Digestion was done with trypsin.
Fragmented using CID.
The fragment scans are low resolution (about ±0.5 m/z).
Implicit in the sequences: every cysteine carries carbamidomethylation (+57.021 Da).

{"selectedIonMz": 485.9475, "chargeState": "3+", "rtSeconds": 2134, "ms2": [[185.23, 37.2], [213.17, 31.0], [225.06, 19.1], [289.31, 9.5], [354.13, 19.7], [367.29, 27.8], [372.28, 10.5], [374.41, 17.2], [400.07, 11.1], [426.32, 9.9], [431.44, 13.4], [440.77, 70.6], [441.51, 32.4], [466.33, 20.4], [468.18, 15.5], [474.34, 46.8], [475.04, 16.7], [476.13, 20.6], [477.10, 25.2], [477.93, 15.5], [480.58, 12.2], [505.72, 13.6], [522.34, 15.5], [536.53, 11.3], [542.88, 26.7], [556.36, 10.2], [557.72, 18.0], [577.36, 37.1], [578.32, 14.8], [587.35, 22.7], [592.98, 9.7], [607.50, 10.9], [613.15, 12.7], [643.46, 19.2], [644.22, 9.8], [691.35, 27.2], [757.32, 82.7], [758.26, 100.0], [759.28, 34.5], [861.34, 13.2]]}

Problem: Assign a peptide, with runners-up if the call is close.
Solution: {"ELEK(+6)VCNPIITK(+6)": 0.99}

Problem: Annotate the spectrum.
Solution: 225.06: b2-H2O, 289.31: y5^2, 354.13: b3-H2O, 367.29: y3, 372.28: b3, 374.41: b6-H2O^2, 426.32: y7^2, 476.13: y8^2, 542.88: y9^2, 577.36: y5, 578.32: y5 13C, 587.35: b5-H2O, 592.98: b10-H2O^2, 607.50: y10^2, 643.46: b11-H2O^2, 691.35: y6

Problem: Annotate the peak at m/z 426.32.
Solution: m/z 426.32 is labelled y7^2, which refers to the last 7 residues (CNPIITK), charge 2+.

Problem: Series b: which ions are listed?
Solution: b3.

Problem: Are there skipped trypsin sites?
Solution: Missed sites: 0.